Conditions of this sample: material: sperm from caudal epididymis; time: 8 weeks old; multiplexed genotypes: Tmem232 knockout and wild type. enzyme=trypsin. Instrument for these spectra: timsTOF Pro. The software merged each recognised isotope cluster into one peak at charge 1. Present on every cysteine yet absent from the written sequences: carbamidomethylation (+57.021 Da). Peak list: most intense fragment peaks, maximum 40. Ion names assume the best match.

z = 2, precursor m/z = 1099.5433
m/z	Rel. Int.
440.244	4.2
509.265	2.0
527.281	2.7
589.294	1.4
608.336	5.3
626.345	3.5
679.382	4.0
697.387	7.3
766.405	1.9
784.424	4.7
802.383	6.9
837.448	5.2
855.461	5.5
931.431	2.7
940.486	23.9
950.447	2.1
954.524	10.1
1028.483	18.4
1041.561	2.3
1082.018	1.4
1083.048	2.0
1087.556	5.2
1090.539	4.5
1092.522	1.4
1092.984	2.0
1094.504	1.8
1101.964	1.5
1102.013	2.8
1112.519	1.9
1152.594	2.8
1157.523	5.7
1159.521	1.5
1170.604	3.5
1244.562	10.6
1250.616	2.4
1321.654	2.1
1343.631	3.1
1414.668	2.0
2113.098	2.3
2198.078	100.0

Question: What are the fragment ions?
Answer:
y6: 802.38
y7: 931.43
y8: 1028.48
y9: 1157.52
y10: 1244.56
y11: 1343.63
y12: 1414.67
b5: 440.24
b6: 527.28
b7: 626.35
b8: 697.39
b9: 784.42
b10: 855.46
b11: 954.52
b12: 1041.56
b13: 1170.60
b6-18: 509.27
b7-18: 608.34
b8-18: 679.38
b9-18: 766.41
b10-18: 837.45
b13-18: 1152.59
precursor-18^2: 1090.54
precursor: 2198.08

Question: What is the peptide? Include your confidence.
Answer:
1. SPALASVASAVSEPEPQCELR (very high, 99%)

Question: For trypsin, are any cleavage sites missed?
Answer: None.

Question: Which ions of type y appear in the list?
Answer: y6, y7, y8, y9, y10, y11 and y12.